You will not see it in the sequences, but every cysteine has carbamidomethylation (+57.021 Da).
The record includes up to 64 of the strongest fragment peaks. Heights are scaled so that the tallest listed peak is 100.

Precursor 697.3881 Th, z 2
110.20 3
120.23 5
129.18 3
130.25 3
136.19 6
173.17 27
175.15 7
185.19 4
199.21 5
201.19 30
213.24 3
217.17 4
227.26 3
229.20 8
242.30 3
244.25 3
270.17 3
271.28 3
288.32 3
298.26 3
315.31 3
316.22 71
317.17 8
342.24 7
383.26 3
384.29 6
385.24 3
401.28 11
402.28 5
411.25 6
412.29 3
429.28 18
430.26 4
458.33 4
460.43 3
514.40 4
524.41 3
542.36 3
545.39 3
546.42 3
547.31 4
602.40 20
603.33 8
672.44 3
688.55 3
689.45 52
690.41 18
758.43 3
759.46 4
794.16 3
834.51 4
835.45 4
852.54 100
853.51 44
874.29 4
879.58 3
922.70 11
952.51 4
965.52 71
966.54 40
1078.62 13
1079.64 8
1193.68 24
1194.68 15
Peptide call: SLDILYSGSGILR (confidence 99%)
Modifications: none; Theoretical neutral mass: 1392.7613 Da; Mass error: +0.3 ppm; Intensity explained: 83%; Source protein: Microsomal triglyceride transfer protein large subunit (MTTP, P55157); Peptide ends: one end was not made by the enzyme; Residues the ladder does not order: S1-L2
Annotation: 136.19: Imm-Y; 173.17: a2; 175.15: y1; 201.19: b2; 270.17: y2-H2O; 271.28: y2-NH3; 298.26: b3-H2O; 316.22: b3; 383.26: y3-H2O; 384.29: y3-NH3; 401.28: y3; 411.25: b4-H2O; 429.28: b4; 430.26: b4 isotope; 458.33: y4; 514.40: a5; 524.41: b5-H2O; 542.36: b5; 545.39: y5; 602.40: y6; 603.33: y6 isotope; 672.44: y7-NH3; 689.45: y7; 690.41: y7 isotope; 834.51: y8-H2O; 852.54: y8; 853.51: y8 isotope; 965.52: y9; 966.54: y9 isotope; 1078.62: y10; 1079.64: y10 isotope; 1193.68: y11; 1194.68: y11 isotope

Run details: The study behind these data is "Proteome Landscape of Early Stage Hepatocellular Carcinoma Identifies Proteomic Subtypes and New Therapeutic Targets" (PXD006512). Sample origin: Homo sapiens. The digest was prepared with trypsin. The peptide ions were fragmented by HCD; the mass spectrometer was Orbitrap Fusion. Expect fragment mass errors of up to 0.5 m/z.